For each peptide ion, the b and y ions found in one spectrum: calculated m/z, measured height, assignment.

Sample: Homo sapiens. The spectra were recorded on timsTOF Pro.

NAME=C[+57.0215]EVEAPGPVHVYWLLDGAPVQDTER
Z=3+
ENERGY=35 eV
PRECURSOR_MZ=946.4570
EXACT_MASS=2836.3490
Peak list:
    290.081|425 = b2
    304.162|735 = y2
    389.149|322 = b3
    405.209|599 = y3
    422.712|432 = y7^2
    486.741|451 = y9^2
    518.192|658 = b4
    538.745|387 = b10^2
    588.279|277 = b11^2
    589.229|896 = b5
    600.796|329 = y11^2
    648.295|425 = y5
    657.338|322 = y12^2
    669.811|155 = b12^2
    686.281|348 = b6
    747.363|206 = y6
    750.378|329 = y13^2
    762.851|303 = b13^2
    819.393|348 = b14^2
    844.416|999 = y7
    875.935|445 = b15^2
    915.453|77 = y8
    933.448|464 = b16^2
    939.424|200 = b9
    949.973|361 = y16^2
    961.959|380 = b17^2
    972.474|374 = y9
    997.477|142 = b18^2
    1076.483|309 = b10
    1087.501|477 = y10
    1125.071|251 = y20^2
    1159.567|380 = b21^2
    1160.590|470 = y21^2
    1200.585|387 = y11
    1217.081|142 = b22^2
    1274.645|77 = y23^2
    1313.670|239 = y12
//

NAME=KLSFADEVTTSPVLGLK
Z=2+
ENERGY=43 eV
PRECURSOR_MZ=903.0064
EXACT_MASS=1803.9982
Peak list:
    242.186|999 = b2
    260.197|460 = y2
    317.218|421 = y3
    329.218|585 = b3
    430.302|851 = y4
    476.287|86 = b4
    529.371|195 = y5
    547.324|812 = b5
    626.424|765 = y6
    662.351|898 = b6
    713.456|304 = y7
    791.393|304 = b7
    814.503|86 = y8
    890.462|515 = b8
    915.551|523 = y9
    991.509|375 = b9
    1014.619|944 = y10
    1092.557|195 = b10
    1143.662|265 = y11
    1179.589|94 = b11
    1258.689|195 = y12
    1375.710|570 = b13
//

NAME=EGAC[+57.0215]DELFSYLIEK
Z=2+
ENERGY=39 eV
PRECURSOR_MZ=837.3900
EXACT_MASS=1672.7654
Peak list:
    258.108|62 = b3
    276.155|999 = y2
    389.239|881 = y3
    418.139|618 = b4
    502.324|645 = y4
    533.166|640 = b5
    662.209|909 = b6
    665.387|567 = y5
    752.419|791 = y6
    775.293|331 = b7
    899.487|802 = y7
    922.361|163 = b8
    1009.393|247 = b9
    1012.571|320 = y8
    1141.614|196 = y9
    1172.456|129 = b10
    1256.641|270 = y10
    1398.625|118 = b12
    1416.672|163 = y11
//

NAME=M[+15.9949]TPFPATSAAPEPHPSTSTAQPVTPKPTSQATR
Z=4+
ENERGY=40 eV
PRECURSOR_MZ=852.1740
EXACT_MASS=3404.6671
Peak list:
    249.090|576 = b2
    276.167|468 = y2
    332.175|240 = y6^2
    346.143|443 = b3
    475.262|322 = y4
    493.212|759 = b4
    493.275|544 = y9^2
    543.799|455 = y10^2
    562.294|373 = y5
    590.264|335 = b5
    641.859|999 = y12^2
    661.301|171 = b6
    663.342|76 = y6
    705.889|569 = y13^2
    726.335|500 = b14^2
    741.407|576 = y14^2
    760.395|651 = y7
    762.349|278 = b7
    791.931|329 = y15^2
    835.447|215 = y16^2
    849.381|367 = b8
    885.971|177 = y17^2
    888.490|240 = y8
    929.487|341 = y18^2
    978.013|569 = y19^2
    985.543|835 = y9
    991.455|278 = b10
    1086.590|424 = y10
    1095.069|531 = y21^2
    1159.590|310 = y22^2
    1185.659|291 = y11
    1208.117|854 = y23^2
    1217.551|266 = b12
    1243.635|386 = y24^2
    1279.154|272 = y25^2
    1282.711|550 = y12
    1410.770|63 = y13
    1457.239|386 = y29^2
//

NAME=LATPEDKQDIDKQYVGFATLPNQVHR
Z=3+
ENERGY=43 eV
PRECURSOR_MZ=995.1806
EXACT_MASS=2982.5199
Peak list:
    518.288|999 = y9^2
    556.285|999 = b10^2
    591.823|760 = y10^2
    669.867|681 = y12^2
    750.401|726 = y6
    751.399|749 = y13^2
    863.485|522 = y7
    872.941|647 = b15^2
    879.476|806 = y15^2
    964.532|670 = y8
    1010.505|795 = b18^2
    1051.045|307 = y18^2
    1061.029|726 = b19^2
    1179.122|556 = y20^2
    1182.638|704 = y10
    1239.659|500 = y11
    1349.683|590 = y23^2
    1501.791|749 = y13
//